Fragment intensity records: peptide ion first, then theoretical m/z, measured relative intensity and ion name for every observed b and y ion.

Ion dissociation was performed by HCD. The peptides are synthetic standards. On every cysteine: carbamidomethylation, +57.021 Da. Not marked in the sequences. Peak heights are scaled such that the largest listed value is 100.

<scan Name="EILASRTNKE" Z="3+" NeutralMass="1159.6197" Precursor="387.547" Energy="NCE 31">
<mz_values>918.500 805.416 771.436 734.379 647.347 491.246 459.754 403.212 390.198 367.693 276.155 243.134 148.060</mz_values>
<intensity_values>5 96 14 47 6 3 100 45 3 12 17 61 48</intensity_values>
<ann>"y8+" "y7+" "b7+" "y6+" "y5+" "y4+" "y8++" "y7++" "y3+" "y6++" "y2+" "b2+" "y1+"</ann>
</scan>

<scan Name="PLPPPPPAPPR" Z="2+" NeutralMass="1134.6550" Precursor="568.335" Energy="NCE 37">
<mz_values>925.525 828.473 731.420 696.408 634.367 537.314 463.266 440.262 414.740 369.224 366.214 317.687 308.197 269.161 211.144 175.119</mz_values>
<intensity_values>30 53 99 1 57 50 37 4 81 9 92 100 2 19 20 9</intensity_values>
<ann>"y9+" "y8+" "y7+" "b7+" "y6+" "y5+" "y9++" "y4+" "y8++" "y3+" "y7++" "y6++" "b3+" "y5++" "b2+" "y1+"</ann>
</scan>

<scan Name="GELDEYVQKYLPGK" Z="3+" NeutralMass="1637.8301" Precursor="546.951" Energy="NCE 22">
<mz_values>726.890 670.348 612.835 548.313 466.782 301.187 300.155 187.071</mz_values>
<intensity_values>100 47 10 5 1 6 4 25</intensity_values>
<ann>"y12++" "y11++" "y10++" "y9++" "y8++" "y3+" "b3+" "b2+"</ann>
</scan>

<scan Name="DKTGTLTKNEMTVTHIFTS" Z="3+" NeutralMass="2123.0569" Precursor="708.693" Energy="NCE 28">
<mz_values>1279.599 1165.556 1036.513 1010.014 959.491 940.975 905.473 890.451 885.956 861.940 845.473 829.414 811.416 804.425 760.885 754.874 717.378 710.361 705.357 704.350 660.827 616.330 610.303 604.309 544.783 503.246 480.261 467.250 402.198 354.166 345.177 244.129 207.098 106.050</mz_values>
<intensity_values>8 4 16 12 40 68 32 32 56 8 20 76 16 16 16 12 16 8 32 8 16 20 28 16 40 12 16 4 8 32 36 100 92 28</intensity_values>
<ann>"y11+" "y10+" "y9+" "b18++" "b17++" "y17++" "y8+" "y16++" "b16++" "y15++" "b8+" "b15++" "y14++" "y7+" "b14++" "y13++" "b7+" "b13++" "y6+" "y12++" "b12++" "b6+" "b11++" "y5+" "b10++" "b5+" "b9++" "y4+" "b4+" "y3+" "b3+" "b2+" "y2+" "y1+"</ann>
</scan>

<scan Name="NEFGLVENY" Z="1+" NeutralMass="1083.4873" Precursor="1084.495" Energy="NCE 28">
<mz_values>903.421 841.409 789.378 694.341 660.335 637.319 561.267 524.235 448.183 425.167 391.161 296.124 244.093 182.081</mz_values>
<intensity_values>7 13 18 4 54 4 100 11 96 12 41 23 50 6</intensity_values>
<ann>"b8+" "y7+" "b7+" "y6+" "b6+" "y5+" "b5+" "y4+" "b4+" "y3+" "b3+" "y2+" "b2+" "y1+"</ann>
</scan>

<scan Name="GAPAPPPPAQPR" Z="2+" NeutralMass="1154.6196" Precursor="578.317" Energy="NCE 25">
<mz_values>930.516 859.478 762.426 665.373 514.288 430.243 394.208 381.716 333.190 297.156 226.119</mz_values>
<intensity_values>2 36 9 3 11 100 3 4 5 11 10</intensity_values>
<ann>"y9+" "y8+" "y7+" "y6+" "y10++" "y8++" "b5+" "y7++" "y6++" "b4+" "b3+"</ann>
</scan>

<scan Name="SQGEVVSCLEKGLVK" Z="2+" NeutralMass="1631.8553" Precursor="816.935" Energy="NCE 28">
<mz_values>1486.757 1417.772 1387.689 1231.708 1132.639 1033.571 946.539 773.419 709.390 694.348 687.331 673.424 637.806 616.358 600.299 544.382 501.230 416.287 402.162 273.119 246.181 216.098 147.113</mz_values>
<intensity_values>17 43 16 28 100 93 20 16 63 11 15 12 8 14 12 12 29 15 40 15 20 51 35</intensity_values>
<ann>"b14+" "y13+" "b13+" "y11+" "y10+" "y9+" "y8+" "y14++" "y13++" "b13++" "b7+" "y6+" "b12++" "y11++" "b6+" "y5+" "b5+" "y4+" "b4+" "b3+" "y2+" "b2+" "y1+"</ann>
</scan>

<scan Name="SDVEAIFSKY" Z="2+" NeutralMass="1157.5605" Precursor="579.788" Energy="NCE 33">
<mz_values>1071.536 956.509 857.440 762.367 728.398 657.361 615.298 544.277 502.214 489.251 431.177 397.208 310.176 302.135 203.066 182.081</mz_values>
<intensity_values>5 31 88 3 84 44 11 100 46 5 30 75 75 50 83 35</intensity_values>
<ann>"y9+" "y8+" "y7+" "b7+" "y6+" "y5+" "b6+" "y4+" "b5+" "b9++" "b4+" "y3+" "y2+" "b3+" "b2+" "y1+"</ann>
</scan>

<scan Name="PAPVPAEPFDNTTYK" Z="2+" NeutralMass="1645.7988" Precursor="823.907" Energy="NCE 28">
<mz_values>1478.716 1381.663 1282.595 1185.542 1114.505 985.463 888.410 775.380 741.341 739.862 691.335 662.351 641.801 626.314 533.308 462.271 411.224 365.218 310.176 266.150 169.097 147.113</mz_values>
<intensity_values>3 3 87 5 7 36 1 9 1 27 3 6 100 9 2 2 1 44 3 25 26 2</intensity_values>
<ann>"y13+" "y12+" "y11+" "y10+" "y9+" "y8+" "y7+" "y14++" "y6+" "y13++" "y12++" "b7+" "y11++" "y5+" "b6+" "b5+" "y3+" "b4+" "y2+" "b3+" "b2+" "y1+"</ann>
</scan>

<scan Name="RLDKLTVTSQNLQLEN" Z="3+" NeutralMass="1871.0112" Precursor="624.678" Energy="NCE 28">
<mz_values>1369.780 1256.696 1142.653 927.562 870.486 826.515 805.965 749.423 727.446 685.394 628.852 626.398 616.330 571.830 513.314 507.801 503.246 464.285 413.761 385.219 375.187 364.227 270.192 262.103 133.061</mz_values>
<intensity_values>3 2 2 3 32 5 33 100 5 47 81 4 2 15 2 2 5 3 3 7 18 1 3 26 84</intensity_values>
<ann>"b12+" "b11+" "b10+" "b8+" "b15++" "b7+" "b14++" "b13++" "b6+" "b12++" "b11++" "b5+" "y5+" "b10++" "b4+" "b9++" "y4+" "b8++" "b7++" "b3+" "y3+" "b6++" "b2+" "y2+" "y1+"</ann>
</scan>

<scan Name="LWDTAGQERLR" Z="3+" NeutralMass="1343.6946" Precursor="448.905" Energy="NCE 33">
<mz_values>758.427 616.313 523.273 465.759 444.304 415.236 379.717 300.171 288.203 222.656 175.119</mz_values>
<intensity_values>1 48 100 70 3 9 5 6 4 3 13</intensity_values>
<ann>"y6+" "y10++" "y9++" "y8++" "y3+" "y7++" "y6++" "b2+" "y2+" "y3++" "y1+"</ann>
</scan>

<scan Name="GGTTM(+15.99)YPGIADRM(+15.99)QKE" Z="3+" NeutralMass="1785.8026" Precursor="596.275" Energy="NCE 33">
<mz_values>1323.636 1160.573 1063.520 893.415 822.377 786.363 735.839 707.350 662.322 580.790 551.249 532.264 503.753 464.181 447.211 354.179 317.146 276.155 216.098 148.060 115.050</mz_values>
<intensity_values>1 11 4 8 3 8 17 4 44 100 2 9 2 2 4 6 2 9 11 8 3</intensity_values>
<ann>"y11+" "y10+" "y9+" "y7+" "y6+" "y13++" "y12++" "y5+" "y11++" "y10++" "y4+" "y9++" "y8++" "b5+" "y7++" "y5++" "b4+" "y2+" "b3+" "y1+" "b2+"</ann>
</scan>